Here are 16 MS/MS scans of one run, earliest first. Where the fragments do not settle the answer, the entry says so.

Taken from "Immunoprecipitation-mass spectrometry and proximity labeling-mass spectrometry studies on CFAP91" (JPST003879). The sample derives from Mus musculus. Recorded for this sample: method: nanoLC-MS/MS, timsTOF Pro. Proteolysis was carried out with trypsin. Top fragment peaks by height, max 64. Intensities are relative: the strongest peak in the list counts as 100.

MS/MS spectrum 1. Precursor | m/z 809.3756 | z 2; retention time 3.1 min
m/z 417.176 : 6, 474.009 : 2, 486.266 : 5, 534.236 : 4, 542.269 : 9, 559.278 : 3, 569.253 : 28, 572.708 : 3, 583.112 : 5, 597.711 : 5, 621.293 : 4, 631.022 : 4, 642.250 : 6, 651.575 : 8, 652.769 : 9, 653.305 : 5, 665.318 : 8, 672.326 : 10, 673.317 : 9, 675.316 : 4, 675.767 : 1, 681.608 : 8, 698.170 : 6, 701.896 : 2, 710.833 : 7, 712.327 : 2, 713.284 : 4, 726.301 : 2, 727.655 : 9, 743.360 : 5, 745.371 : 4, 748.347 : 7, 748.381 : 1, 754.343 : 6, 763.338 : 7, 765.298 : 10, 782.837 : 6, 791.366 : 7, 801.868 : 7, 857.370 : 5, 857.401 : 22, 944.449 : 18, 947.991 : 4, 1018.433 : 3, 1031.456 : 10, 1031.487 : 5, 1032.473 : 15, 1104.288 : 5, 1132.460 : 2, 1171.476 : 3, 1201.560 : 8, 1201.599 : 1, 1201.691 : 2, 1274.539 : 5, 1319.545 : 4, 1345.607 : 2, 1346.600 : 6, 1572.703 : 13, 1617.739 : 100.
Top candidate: unidentified

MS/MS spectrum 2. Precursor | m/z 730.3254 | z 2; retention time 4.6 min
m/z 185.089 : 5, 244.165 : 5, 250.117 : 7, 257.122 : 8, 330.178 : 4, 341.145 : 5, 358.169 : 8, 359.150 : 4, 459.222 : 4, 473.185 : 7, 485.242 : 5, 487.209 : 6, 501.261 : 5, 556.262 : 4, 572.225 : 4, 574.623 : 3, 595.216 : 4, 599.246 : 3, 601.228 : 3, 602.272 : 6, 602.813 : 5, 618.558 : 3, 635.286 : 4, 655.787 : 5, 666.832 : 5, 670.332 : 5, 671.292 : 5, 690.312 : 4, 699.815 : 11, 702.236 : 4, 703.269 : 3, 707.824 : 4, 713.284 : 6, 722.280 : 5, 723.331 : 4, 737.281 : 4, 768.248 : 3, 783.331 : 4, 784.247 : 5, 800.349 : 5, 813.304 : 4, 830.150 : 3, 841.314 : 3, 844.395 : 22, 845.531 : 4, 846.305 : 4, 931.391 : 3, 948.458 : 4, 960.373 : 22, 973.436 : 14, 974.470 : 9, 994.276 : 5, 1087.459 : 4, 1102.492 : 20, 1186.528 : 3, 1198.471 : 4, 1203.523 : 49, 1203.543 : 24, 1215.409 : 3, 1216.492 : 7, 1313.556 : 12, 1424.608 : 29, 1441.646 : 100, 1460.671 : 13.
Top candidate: [Carbamidomethyl]-AQTEEDDLQEPK
How sure: 0.65
Other contenders: another sequence or form (prob. 0.35)
Peak labels:
244.17: y2
257.12: b2
330.18: a3
341.15: b3-17
358.17: b3
473.19: internal EDDL
487.21: b4
501.26: y4
602.27: y10^2
713.28: b6-18
844.40: y7
846.31: b7
973.44: y8
1087.46: b9
1102.49: y9
1186.53: y10-17
1198.47: b10-18
1203.54: y10
1216.49: b10
1313.56: b11

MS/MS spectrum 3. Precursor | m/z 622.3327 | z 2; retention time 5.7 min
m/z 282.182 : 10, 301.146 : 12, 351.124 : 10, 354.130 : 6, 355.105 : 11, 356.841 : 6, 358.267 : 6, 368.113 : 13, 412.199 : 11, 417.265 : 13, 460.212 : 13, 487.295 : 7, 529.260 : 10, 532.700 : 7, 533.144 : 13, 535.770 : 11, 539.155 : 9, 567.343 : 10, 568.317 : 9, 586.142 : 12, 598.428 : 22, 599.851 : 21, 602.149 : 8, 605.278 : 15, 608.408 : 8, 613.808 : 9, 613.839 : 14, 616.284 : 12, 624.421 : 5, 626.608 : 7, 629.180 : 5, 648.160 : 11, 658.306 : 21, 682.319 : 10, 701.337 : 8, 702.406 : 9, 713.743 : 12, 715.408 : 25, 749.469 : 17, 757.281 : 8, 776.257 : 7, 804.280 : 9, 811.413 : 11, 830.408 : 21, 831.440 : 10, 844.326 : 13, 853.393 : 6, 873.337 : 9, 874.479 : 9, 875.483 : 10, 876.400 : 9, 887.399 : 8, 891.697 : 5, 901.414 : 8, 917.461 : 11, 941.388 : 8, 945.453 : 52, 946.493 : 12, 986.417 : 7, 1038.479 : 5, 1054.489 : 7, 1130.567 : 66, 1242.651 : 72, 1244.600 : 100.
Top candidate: [Carbamidomethyl]-LKDDEVAQLR
How sure: 0.40
Other contenders: LK[Carbamidomethyl]DDEVAQLR (prob. 0.35); another sequence or form (prob. 0.25)
Peak labels (first sequence):
282.18: b2-17
487.30: y4
529.26: b4
658.31: b5
715.41: y6
945.45: y8

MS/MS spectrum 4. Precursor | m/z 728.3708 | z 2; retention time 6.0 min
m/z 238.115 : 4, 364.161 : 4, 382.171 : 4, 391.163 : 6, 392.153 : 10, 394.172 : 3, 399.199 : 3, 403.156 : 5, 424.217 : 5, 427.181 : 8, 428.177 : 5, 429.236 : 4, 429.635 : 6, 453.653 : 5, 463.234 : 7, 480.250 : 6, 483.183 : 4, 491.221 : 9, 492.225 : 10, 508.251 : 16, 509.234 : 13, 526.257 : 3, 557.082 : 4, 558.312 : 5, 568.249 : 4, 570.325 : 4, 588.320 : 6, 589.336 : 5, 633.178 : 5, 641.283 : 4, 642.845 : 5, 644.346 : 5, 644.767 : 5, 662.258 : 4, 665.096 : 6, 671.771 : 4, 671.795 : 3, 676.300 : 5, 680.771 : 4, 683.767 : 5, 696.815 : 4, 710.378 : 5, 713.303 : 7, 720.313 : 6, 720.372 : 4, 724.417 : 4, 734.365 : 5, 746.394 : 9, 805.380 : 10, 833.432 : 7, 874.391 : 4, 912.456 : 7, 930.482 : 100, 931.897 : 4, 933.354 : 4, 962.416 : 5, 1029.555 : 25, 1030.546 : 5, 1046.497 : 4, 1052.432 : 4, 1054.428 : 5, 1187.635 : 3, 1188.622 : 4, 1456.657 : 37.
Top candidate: [Carbamidomethyl]-GGPASVPSASPGTSVK
How sure: 0.35
Other contenders: another sequence or form (prob. 0.65)
Peak labels:
508.25: b6-18
526.26: b6
570.33: y6-18
642.85: y14^2
746.39: y8
833.43: y9
912.46: y10-18
930.48: y10
1029.56: y11
1187.64: y13

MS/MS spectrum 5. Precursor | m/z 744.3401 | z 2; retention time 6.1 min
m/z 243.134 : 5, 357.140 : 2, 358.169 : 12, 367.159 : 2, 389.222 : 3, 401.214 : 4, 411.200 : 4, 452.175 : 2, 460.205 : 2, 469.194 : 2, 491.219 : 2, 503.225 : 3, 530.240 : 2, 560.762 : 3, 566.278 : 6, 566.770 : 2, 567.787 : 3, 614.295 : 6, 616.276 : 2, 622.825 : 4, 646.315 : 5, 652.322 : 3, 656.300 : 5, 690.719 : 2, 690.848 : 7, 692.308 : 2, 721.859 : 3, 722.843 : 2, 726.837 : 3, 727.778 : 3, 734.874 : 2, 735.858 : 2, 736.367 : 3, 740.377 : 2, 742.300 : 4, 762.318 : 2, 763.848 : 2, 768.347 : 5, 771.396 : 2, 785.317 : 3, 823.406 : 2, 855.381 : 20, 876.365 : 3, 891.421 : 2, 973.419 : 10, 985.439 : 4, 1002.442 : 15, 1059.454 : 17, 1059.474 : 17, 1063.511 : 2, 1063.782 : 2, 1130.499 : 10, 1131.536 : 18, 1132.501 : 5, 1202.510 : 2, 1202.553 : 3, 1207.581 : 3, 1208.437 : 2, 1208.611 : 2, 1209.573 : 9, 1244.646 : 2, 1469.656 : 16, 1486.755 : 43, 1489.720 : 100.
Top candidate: TGQAAGFSYTD[Carbamidomethyl]ANK
How sure: 0.35
Other contenders: another sequence or form (prob. 0.65)
Peak labels:
358.17: b4
411.20: b5-18
469.19: b6-17
530.24: y9^2
616.28: b7-17
656.30: y12-18^2
768.35: y6
855.38: y7
985.44: y8-17
1002.44: y8
1059.47: y9
1130.50: y10

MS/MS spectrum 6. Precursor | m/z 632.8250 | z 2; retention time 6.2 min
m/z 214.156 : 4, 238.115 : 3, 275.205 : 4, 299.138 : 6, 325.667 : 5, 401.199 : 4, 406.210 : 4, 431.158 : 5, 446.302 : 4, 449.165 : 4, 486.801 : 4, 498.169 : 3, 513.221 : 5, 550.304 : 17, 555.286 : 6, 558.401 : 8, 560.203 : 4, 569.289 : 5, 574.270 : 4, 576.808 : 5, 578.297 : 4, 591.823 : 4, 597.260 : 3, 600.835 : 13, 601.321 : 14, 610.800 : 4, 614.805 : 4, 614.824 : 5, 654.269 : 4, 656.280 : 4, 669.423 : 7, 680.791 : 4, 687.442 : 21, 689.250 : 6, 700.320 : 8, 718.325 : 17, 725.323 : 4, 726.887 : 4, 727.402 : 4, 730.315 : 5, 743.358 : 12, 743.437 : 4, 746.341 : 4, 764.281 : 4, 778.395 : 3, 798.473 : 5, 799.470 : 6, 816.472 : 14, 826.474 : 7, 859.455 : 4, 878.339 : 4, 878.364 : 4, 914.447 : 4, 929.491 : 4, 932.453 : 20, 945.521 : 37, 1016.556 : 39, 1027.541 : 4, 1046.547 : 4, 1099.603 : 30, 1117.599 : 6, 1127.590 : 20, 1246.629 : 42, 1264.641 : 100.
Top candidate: M[Oxidation]TAEEEGLLKK
How sure: 0.99
Formula: C53H93N13O20S; Protein's organism: Mus musculus; Cleavage: one end was not made by the enzyme
Peak labels:
275.21: y2
431.16: b4-18
449.17: b4
550.30: y10-18^2
558.40: y5
560.20: b5-18
669.42: y6-18
687.44: y6
689.25: b6-18
764.28: b7
798.47: y7-18
799.47: y7-17
816.47: y7
945.52: y8
1016.56: y9
1099.60: y10-18
1117.60: y10
1264.64: precursor

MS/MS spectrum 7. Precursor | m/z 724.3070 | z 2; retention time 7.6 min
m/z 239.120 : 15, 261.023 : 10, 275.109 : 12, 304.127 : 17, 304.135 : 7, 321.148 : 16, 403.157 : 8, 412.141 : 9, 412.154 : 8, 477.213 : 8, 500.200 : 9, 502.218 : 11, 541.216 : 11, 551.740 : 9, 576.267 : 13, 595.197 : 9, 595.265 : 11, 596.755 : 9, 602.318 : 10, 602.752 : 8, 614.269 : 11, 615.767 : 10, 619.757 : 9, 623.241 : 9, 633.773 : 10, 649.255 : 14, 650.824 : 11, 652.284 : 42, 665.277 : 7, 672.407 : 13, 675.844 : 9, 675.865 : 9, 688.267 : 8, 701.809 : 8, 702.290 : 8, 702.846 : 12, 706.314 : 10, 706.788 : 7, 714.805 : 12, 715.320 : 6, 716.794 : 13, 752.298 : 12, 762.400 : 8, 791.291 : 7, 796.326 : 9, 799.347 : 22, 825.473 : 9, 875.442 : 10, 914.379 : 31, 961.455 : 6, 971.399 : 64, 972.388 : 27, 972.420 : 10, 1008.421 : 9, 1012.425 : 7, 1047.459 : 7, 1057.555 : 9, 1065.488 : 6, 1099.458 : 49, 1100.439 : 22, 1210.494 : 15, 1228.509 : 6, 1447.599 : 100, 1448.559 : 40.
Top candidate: [Carbamidomethyl]-YQQGDFGYC[Carbamidomethyl]PR
How sure: 0.90
Formula: C63H86N18O20S
Peak labels:
477.21: b3
595.27: y4
614.27: y10^2
649.26: b5
652.28: y5
796.33: b6
799.35: y6
914.38: y7
971.40: y8
1099.46: y9
1210.49: y10-17
1447.60: precursor

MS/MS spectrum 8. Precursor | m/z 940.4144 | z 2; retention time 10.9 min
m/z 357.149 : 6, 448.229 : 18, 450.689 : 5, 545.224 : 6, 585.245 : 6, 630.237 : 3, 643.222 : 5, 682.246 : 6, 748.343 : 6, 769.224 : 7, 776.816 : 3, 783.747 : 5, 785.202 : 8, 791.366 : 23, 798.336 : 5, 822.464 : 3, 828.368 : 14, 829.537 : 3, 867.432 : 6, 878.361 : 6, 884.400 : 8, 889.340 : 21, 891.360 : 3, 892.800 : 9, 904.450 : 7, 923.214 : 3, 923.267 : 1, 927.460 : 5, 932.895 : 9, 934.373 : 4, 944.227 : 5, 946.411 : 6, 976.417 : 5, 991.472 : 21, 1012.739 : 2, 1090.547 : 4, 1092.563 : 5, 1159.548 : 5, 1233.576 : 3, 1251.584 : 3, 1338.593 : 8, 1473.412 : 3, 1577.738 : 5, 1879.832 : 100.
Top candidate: [Carbamidomethyl]-GNQGESC[Carbamidomethyl]VSLEDVC[Carbamidomethyl]LR
How sure: 0.35
Other contenders: another sequence or form (prob. 0.65)
Peak labels:
357.15: b3
448.23: y3
630.24: b6
791.37: y6
889.34: b8
904.45: y7
991.47: y8
1090.55: y9

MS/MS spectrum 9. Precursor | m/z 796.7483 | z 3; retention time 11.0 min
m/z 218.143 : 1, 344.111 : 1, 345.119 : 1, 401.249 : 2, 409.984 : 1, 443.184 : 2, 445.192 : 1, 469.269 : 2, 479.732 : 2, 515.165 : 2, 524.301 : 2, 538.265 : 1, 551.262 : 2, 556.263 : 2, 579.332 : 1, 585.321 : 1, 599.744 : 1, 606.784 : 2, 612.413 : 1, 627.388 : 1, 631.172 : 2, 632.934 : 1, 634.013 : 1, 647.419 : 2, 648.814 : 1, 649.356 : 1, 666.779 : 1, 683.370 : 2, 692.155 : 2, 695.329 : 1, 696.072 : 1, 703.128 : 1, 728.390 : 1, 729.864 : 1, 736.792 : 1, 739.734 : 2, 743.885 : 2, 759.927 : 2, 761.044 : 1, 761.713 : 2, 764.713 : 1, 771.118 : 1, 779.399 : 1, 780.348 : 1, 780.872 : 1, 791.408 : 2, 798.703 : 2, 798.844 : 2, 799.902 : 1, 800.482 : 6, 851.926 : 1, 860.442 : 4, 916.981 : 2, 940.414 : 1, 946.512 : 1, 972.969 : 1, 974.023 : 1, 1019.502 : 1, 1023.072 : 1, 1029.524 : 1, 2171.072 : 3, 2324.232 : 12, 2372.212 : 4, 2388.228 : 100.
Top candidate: [Carbamidomethyl]-DGNVLLHEM[Oxidation]QIQHPTASLIAK
How sure: 0.20
Other contenders: [Carbamidomethyl]-DGNVLLHEM[Oxidation]QIQHPTASIIAK (prob. 0.10); another sequence or form (prob. 0.70)
Peak labels (first sequence):
344.11: b3
443.18: b4
469.27: y9^2
524.30: y10-18^2
538.27: b5-18
556.26: b5
800.48: y8
851.93: y15-17^2
860.44: y15^2
916.98: y16^2
972.97: b17^2
1023.07: y18^2
1029.52: b18^2
2171.07: b19
2388.23: precursor

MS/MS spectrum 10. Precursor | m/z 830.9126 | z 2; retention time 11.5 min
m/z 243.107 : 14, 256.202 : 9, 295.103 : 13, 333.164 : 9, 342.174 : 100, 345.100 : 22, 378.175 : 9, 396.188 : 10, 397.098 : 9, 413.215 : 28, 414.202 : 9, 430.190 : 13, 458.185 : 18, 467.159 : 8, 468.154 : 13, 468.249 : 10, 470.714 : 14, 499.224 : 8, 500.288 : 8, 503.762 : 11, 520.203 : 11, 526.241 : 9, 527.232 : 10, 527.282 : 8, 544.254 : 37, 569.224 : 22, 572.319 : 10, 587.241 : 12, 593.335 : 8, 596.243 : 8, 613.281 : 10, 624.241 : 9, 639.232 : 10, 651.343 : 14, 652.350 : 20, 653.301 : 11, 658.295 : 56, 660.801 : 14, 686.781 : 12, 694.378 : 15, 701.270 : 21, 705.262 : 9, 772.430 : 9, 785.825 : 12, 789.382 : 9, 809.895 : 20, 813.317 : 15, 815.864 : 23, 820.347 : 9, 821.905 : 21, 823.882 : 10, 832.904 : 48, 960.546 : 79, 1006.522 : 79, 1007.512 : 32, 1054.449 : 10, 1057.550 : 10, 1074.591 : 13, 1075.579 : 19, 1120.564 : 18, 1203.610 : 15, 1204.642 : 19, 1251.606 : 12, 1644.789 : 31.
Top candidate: [Carbamidomethyl]-DGDLENPVLYNGAVK
How sure: 0.30
Other contenders: another sequence or form (prob. 0.70)
Peak labels:
345.10: b3
430.19: a4
458.19: b4
651.34: y6
701.27: b6
821.91: precursor-18^2
960.55: y9
1074.59: y10

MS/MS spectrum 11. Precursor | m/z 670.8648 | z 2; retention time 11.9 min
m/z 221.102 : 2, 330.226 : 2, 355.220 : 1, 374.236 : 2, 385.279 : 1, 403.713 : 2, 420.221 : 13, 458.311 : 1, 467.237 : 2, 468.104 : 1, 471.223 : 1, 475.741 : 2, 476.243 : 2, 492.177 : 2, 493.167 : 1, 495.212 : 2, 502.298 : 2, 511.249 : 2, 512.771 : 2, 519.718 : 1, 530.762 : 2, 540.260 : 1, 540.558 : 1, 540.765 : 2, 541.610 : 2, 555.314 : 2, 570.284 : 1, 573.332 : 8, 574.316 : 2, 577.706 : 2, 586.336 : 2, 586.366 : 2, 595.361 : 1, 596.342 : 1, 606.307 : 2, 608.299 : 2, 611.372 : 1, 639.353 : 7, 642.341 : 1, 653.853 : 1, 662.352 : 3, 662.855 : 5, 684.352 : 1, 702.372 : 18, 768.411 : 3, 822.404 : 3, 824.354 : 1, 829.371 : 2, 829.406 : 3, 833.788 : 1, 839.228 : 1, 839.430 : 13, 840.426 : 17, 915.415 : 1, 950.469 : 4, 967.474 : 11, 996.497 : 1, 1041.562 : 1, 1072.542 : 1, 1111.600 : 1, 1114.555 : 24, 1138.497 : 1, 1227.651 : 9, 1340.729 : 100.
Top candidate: LLFQHEDLIGR
How sure: 0.99
Formula: C61H97N17O17; Protein's organism: Mus musculus; Cleavage: one end was not made by the enzyme
Peak labels:
374.24: b3
420.22: y7^2
458.31: y4
475.74: y8-17^2
476.24: y8-17^2 M+1
502.30: b4
555.31: b9^2
573.33: y5
639.35: b5
662.35: precursor-17^2
662.86: precursor-17^2 M+1
684.35: y6-18
702.37: y6
768.41: b6
822.40: y7-17
839.43: y7
950.47: y8-17
967.47: y8
996.50: b8
1114.56: y9
1227.65: y10
1340.73: precursor

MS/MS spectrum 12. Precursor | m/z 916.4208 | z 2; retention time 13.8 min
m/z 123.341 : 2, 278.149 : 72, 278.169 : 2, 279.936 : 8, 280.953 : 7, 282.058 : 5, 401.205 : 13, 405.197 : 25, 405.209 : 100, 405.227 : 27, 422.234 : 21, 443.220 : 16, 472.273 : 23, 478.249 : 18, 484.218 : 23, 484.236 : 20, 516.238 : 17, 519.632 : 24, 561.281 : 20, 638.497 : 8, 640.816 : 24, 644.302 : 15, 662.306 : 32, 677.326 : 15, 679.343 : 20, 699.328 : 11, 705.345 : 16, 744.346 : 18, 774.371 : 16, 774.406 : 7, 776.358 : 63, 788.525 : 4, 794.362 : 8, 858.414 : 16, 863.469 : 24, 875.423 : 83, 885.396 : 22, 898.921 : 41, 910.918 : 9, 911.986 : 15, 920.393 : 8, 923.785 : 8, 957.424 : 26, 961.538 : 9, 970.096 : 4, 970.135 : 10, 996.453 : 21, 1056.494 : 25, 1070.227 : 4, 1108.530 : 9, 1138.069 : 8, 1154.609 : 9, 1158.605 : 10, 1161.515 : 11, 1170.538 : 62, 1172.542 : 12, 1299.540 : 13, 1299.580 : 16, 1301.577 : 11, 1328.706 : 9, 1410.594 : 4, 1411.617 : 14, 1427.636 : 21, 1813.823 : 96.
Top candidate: [Carbamidomethyl]-TFVQENVYDEFVER
How sure: 0.70
Other contenders: another sequence or form (prob. 0.30)
Peak labels:
278.15: a2
405.21: b3
516.24: b4-17
644.30: b5-18
662.31: b5
679.34: y5
776.36: b6
794.36: y6
875.42: b7
957.42: y7
1056.49: y8
1170.54: y9
1299.58: y10
1410.59: y11-17
1411.62: b11-18
1427.64: y11

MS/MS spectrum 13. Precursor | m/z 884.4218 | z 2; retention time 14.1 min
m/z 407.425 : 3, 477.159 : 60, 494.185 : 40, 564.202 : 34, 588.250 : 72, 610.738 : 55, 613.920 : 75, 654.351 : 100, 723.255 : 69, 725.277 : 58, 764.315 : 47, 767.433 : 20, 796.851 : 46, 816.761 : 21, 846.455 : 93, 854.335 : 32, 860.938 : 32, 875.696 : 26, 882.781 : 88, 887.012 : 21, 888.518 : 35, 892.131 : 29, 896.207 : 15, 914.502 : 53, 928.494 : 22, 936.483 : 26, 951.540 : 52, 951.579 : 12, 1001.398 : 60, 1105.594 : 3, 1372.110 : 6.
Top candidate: [Carbamidomethyl]-SGEYSC[Carbamidomethyl]IFLPEPVGR
How sure: 0.30
Other contenders: another sequence or form (prob. 0.70)
Peak labels:
494.19: b4
654.35: y6
767.43: y7
854.34: b7
914.50: y8
1001.40: b8

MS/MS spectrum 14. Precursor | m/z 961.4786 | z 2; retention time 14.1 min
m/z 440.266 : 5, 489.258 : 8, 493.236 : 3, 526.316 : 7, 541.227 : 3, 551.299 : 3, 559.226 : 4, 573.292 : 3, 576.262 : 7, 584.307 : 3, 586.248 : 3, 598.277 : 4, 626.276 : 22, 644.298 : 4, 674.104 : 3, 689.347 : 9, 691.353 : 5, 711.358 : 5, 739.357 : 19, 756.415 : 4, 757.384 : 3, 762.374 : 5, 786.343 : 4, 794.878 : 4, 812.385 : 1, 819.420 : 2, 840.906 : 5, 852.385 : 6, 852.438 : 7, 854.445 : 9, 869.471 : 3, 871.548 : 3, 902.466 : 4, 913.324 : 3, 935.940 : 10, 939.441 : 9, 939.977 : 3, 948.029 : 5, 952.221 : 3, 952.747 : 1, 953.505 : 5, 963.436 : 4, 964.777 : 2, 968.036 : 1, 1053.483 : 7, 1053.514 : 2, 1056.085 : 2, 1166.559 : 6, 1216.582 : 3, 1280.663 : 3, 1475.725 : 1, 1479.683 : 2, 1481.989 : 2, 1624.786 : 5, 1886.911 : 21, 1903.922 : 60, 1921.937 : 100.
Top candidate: QLTQD[Carbamidomethyl]LLNSYIENEGK
How sure: 0.20
Other contenders: [Carbamidomethyl]-QLTQDLLNSYIENEGK (prob. 0.20); another sequence or form (prob. 0.60)
Peak labels (first sequence):
576.26: y5
626.28: b5-17
689.35: y6
739.36: b6-17
840.91: y14^2
852.44: b7-17
869.47: b7
939.44: y8
1053.48: y9
1053.51: b9-17
1166.56: y10
1216.58: b10-17
1475.73: b12
1921.94: precursor

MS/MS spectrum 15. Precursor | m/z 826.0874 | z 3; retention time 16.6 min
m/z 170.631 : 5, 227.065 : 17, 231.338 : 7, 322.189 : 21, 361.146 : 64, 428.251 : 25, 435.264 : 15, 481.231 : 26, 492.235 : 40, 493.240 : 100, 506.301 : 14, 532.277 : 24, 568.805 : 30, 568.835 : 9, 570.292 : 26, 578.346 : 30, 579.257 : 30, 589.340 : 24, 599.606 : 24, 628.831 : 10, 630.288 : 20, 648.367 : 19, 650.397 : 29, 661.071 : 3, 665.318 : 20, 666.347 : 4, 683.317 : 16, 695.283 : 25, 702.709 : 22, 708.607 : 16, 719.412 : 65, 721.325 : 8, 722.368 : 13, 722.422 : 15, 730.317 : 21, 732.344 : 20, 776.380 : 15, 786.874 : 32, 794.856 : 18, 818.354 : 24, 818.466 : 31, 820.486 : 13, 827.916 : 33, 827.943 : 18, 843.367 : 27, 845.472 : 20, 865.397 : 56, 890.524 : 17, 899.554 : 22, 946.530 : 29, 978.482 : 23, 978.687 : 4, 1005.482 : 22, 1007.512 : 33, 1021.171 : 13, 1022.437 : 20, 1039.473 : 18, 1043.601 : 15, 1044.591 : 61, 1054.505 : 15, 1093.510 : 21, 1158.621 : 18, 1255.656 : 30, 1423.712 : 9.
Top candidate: [Carbamidomethyl]-ASYISSAQLDQPDPGAVAAAAIFR
How sure: 0.40
Other contenders: another sequence or form (prob. 0.60)
Peak labels:
322.19: y2
361.15: b3-18
435.26: y3
492.24: b4
506.30: y4
648.37: y6
719.41: y7
818.47: y8
865.40: b8
946.53: y10
978.48: b9
1043.60: y11
1093.51: b10
1158.62: y12
1255.66: y13

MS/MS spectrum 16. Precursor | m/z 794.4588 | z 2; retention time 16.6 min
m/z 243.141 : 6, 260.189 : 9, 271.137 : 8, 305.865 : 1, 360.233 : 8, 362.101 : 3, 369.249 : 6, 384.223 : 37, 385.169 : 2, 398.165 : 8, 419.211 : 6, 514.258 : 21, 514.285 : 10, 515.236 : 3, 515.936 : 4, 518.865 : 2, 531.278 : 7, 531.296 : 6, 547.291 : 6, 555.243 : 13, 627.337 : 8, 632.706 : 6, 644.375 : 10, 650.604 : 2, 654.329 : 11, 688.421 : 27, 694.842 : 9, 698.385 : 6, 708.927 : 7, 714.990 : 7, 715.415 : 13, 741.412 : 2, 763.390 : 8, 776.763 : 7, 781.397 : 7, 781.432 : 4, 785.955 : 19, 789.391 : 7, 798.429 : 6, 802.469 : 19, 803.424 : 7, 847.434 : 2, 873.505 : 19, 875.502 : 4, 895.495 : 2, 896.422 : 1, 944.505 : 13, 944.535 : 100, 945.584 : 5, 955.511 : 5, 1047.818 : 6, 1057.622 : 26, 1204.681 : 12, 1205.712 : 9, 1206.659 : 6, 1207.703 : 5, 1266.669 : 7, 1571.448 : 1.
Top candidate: [Carbamidomethyl]-GGVLFIAANESVLLK
How sure: 0.70
Other contenders: another sequence or form (prob. 0.30)
Peak labels:
243.14: a3
271.14: b3
384.22: b4
531.30: b5
644.38: b6
688.42: y6
708.93: y13^2
715.42: b7
785.96: precursor-17^2
802.47: y7
873.51: y8
944.54: y9
1057.62: y10
1204.68: y11